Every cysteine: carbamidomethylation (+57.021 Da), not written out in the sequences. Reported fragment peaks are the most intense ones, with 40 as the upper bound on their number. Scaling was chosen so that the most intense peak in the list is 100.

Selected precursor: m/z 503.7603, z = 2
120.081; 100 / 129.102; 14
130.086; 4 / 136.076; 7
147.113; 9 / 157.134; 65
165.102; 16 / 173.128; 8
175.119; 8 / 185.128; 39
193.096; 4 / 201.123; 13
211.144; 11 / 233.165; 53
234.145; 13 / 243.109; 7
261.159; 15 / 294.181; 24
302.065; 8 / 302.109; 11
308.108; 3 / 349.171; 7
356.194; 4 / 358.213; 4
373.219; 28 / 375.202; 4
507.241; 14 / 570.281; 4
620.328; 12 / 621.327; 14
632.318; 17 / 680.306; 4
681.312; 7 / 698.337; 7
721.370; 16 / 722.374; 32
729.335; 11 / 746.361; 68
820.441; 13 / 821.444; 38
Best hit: FLNQMPTR [0.98]
Formula: C44H71N13O12S | Error: -0.5 ppm | Bonds covered: 4 of 7 | Precursor neutral mass: 1005.506 Da
Fragment ions:
175.12: y1
373.22: y3
632.32: y5
746.36: y6
261.16: b2
375.20: b3
356.19: y3-NH3
729.34: y6-NH3
233.17: a2
243.11: internal NQ
120.08: Imm-F
Probably mixed in: AIVTLSADSK/2 at m/z 502.78, with y1 147.11, b2 185.13, y2 234.15, y3 349.17, y5 507.24, y6 620.33, y7 721.37, y8 820.44

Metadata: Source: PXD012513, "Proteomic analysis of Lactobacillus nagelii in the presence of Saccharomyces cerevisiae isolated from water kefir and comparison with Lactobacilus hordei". Conditions of this sample: organism: Liquorilactobacillus hordei; strain: TMW 1.1822; material: whole culture cells; treatment: none (single culture); time: 10 hour; medium: water kefir medium. The proteins were cleaved with trypsin. Measured on Q Exactive HF (HCD).